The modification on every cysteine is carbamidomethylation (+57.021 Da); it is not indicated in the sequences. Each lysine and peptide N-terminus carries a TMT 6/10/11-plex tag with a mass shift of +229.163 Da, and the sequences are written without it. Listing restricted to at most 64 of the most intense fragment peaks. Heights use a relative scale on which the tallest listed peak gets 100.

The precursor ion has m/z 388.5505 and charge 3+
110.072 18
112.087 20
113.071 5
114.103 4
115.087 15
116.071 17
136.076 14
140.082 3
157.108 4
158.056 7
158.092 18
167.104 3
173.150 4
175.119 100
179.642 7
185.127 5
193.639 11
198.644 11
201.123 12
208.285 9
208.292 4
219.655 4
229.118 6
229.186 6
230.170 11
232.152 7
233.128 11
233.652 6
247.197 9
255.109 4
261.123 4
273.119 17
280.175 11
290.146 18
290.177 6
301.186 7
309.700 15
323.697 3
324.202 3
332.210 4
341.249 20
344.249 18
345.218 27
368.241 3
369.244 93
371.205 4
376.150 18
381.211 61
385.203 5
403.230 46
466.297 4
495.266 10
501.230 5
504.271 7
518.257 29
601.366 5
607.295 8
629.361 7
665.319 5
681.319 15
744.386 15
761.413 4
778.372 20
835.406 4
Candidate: RPYDLDR
Certainty: 99%
Formula: C48[13C]4H83N14[15N]O15; Mass error: -0.1 ppm; Stretches of unproven order: none
Peaks accounted for: 112.087 -> Imm-R-NH3, 136.076 -> Imm-Y, 157.108 -> y_1-H2O, 158.092 -> y_1-NH3, 175.119 -> y_1, 193.639 -> b_1++, 201.123 -> int(DL-CO), 229.118 -> int(DL), 230.170 -> tag ion, 233.128 -> int(PY-CO), 233.652 -> b_2-NH3++, 261.123 -> int(PY), 273.119 -> y_2-NH3, 290.146 -> y_2, 323.697 -> b_3++, 376.150 -> int(PYD), 381.211 -> b_4++, 403.230 -> y_3, 466.297 -> b_2-NH3, 495.266 -> b_6++, 501.230 -> y_4-NH3, 518.257 -> y_4, 629.361 -> b_3-NH3, 681.319 -> y_5, 744.386 -> b_4-NH3, 761.413 -> b_4, 778.372 -> y_6

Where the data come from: Sample from Homo sapiens. Sample conditions: run type: fraction series; material: cells; fraction: 2. Digestion enzyme: trypsin. Mass spectrometer Q Exactive HF, fragmentation HCD.